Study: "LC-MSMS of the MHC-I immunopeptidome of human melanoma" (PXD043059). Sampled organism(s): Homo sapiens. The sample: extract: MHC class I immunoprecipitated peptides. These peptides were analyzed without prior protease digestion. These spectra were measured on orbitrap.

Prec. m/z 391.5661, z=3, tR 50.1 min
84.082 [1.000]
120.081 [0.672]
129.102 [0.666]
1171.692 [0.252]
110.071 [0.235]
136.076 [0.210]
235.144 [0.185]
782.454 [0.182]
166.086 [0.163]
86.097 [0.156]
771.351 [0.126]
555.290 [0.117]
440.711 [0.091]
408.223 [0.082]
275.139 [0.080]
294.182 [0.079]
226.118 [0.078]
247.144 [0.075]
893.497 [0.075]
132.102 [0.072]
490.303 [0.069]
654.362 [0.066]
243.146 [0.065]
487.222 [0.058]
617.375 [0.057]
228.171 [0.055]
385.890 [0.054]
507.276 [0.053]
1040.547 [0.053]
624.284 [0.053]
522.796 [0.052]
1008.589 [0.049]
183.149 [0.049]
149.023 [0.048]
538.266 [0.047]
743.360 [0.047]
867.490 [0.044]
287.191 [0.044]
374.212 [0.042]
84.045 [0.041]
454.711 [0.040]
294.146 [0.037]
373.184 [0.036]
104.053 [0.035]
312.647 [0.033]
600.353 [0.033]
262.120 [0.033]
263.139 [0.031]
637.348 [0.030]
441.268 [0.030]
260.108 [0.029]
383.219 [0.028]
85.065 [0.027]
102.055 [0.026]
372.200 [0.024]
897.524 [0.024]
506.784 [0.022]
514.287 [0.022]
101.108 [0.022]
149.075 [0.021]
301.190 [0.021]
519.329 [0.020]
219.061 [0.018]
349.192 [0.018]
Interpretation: KYVKVFNKF - very strong
Formula: C59H89N13O12; Calculated mass: 1171.6754 Da; Precursor error: +0.9 ppm; Taxon: Homo sapiens; Measured neutral mass: 1171.676 Da; Order taken from the database: none
Peaks accounted for: 84.082 (Imm-K-NH3); 101.108 (a1); 120.081 (Imm-F); 136.076 (Imm-Y); 166.086 (y1); 275.139 (b2-NH3); 294.182 (y2); 301.190 (b5-NH3^2); 374.212 (b3-NH3); 383.219 (y6-NH3^2); 385.890 (parent-NH3^3); 408.223 (y3); 441.268 (y7^2); 490.303 (internal-YVKV); 514.287 (y8-NH3^2); 519.329 (b4); 522.796 (y8^2); 538.266 (y4-NH3); 555.290 (y4); 654.362 (y5); 782.454 (y6)